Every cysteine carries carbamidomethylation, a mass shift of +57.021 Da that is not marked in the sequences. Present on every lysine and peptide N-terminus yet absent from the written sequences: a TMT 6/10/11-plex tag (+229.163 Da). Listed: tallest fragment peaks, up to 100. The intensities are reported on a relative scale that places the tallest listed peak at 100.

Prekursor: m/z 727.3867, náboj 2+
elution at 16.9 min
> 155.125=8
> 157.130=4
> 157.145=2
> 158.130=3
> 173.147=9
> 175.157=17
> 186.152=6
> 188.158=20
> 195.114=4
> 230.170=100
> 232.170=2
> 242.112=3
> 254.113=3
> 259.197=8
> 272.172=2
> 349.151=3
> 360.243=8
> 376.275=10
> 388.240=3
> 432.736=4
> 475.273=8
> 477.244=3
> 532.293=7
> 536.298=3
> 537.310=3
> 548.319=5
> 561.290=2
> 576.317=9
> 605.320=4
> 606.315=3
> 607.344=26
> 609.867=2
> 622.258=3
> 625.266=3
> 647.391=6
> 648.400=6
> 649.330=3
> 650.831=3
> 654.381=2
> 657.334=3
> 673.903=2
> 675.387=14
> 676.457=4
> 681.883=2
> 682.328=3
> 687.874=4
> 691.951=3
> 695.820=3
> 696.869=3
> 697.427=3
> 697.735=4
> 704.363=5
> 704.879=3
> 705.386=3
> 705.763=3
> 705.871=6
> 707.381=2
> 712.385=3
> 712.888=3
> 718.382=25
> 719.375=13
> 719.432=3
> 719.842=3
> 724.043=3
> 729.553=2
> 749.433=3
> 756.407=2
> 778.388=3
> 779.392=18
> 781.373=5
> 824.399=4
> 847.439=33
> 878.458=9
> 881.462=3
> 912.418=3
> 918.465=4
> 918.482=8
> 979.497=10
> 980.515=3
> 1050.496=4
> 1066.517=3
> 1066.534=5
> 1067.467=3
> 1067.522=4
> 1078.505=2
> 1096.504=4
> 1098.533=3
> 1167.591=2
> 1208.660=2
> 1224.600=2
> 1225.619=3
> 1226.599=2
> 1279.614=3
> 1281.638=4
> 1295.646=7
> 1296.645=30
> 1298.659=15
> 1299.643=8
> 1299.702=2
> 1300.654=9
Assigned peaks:
y1 +K 376.275
y2 +C 536.298
y3 +A 607.344
y5 +GD 779.392
y6 +V 878.458
y7 +T 979.497
y8 +S 1066.534
y9 +T 1167.591
b2 +GT 388.240
b3 +S 475.273
b4 +T 576.317
b5 +V 675.387
b7 +GD 847.439
b8 +A 918.465
b9 +C 1078.505
y4-18 704.363
a1 259.197
a2 360.243
a5 647.391
parent-18^2 718.382
whole tag 230.170
Peptide matches:
  GTSTVGDACK | confident
Modifications: only the fixed ones; Molecular formula: C54[13C]8H106N14[15N]2O21S; Calculated monoisotopic mass: 1452.7648 Da; Bond coverage: 8 of 9; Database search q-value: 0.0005; Observed mass: 1452.759 Da

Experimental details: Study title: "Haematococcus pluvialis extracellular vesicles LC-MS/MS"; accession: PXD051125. EVs isolated from culture medium; proteins extracted with an exosome protein kit, reduced with DTT, alkylated with iodoacetamide, trypsin digested, C18 desalted, TMT labelled, HPLC fractionated, LC-MS/MS, MaxQuant. Conditions of this sample: organism: Haematococcus pluvialis; material: extracellular vesicles from culture medium; treatment: high light (350 µmol/m2/s) and sodium acetate (45 mM) stress; extract: exosome protein extraction kit, tryptic peptides; method: TMT labelling, HPLC fractionation, LC-MS/MS. The proteins had been digested by trypsin.